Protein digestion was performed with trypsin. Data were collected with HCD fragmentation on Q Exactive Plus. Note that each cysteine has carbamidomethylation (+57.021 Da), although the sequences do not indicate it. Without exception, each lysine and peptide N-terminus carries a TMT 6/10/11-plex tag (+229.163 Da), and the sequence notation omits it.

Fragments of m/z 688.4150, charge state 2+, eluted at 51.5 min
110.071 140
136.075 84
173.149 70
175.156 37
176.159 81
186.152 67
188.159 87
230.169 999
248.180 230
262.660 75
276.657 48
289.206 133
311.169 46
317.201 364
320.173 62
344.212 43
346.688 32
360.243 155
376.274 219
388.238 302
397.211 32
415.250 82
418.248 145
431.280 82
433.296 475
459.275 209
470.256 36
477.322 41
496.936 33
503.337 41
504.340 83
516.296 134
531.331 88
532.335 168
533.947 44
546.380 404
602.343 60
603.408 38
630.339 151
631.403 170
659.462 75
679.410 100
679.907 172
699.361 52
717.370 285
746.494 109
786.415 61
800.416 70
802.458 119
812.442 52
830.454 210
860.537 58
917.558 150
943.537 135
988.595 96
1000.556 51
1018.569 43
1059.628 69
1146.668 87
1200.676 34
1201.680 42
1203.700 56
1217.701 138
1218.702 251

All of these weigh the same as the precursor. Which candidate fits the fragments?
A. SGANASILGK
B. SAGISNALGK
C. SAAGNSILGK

Answer: C (SAAGNSILGK). Totals of matched b and y ions: 12 for A, 10 for B and 18 for C.

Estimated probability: 99%
Marked peaks: 376.274 y1; 433.296 y2; 546.380 y3; 659.462 y4; 746.494 y5; 860.537 y6; 917.558 y7; 988.595 y8; 1059.628 y9; 317.201 b1; 388.238 b2; 459.275 b3; 516.296 b4; 630.339 b5; 717.370 b6; 830.454 b7; 943.537 b8; 1000.556 b9; 699.361 b6-H2O; 812.442 b7-H2O; 289.206 a1; 360.243 a2; 431.280 a3; 602.343 a5; 802.458 a7; 679.410 p-H2O++; 679.907 p-NH3++; 230.169 intact tag